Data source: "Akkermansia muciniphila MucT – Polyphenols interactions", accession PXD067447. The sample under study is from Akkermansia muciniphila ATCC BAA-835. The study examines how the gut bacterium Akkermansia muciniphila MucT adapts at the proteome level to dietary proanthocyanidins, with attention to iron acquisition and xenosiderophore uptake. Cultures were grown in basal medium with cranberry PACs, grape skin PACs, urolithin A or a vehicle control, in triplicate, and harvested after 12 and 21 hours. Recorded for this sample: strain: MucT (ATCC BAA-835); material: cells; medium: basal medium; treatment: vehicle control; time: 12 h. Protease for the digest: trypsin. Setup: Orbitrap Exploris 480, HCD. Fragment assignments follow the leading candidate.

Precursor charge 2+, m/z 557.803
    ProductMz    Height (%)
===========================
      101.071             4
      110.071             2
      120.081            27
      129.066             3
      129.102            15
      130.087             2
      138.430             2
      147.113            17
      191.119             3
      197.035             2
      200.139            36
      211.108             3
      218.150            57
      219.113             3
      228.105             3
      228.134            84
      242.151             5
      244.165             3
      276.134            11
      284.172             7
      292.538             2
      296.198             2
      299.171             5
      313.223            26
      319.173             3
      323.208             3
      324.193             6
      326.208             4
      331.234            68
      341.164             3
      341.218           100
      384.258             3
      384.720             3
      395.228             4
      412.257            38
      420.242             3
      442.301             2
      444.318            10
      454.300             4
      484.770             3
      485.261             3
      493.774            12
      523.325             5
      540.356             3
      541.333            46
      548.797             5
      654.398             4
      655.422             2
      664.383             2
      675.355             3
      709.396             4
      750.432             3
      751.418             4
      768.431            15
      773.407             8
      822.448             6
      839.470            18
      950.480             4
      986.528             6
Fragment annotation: 120.081: immonium F, 839.470: y7, 147.113: y1, 129.102: y1-H2O, 768.431: y6, 493.774: y8++, 276.134: b3, 284.172: y2, 822.448: y7-NH3, 986.528: y8, 548.797: precursor-H2O++, 299.171: int(ANL), 950.480: b9-H2O, 751.418: y6-NH3, 654.398: y5, 101.071: a2, 485.261: y8-NH3++, 129.066: b2, 484.770: y8-H2O++, 384.720: y6++, 420.242: y7++, 750.432: y6-H2O, 110.071: immonium H, 130.087: y1-NH3
Likeliest peptide: GAFANLEKHK (high)
Modified residues: none
Chemical formula: C50H79N15O14
Intensity explained: 25%
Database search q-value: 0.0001
Organism: Akkermansia muciniphila
Neutral mass: 1113.591 Da
Order not shown by the fragments: G1-A2, L6-K8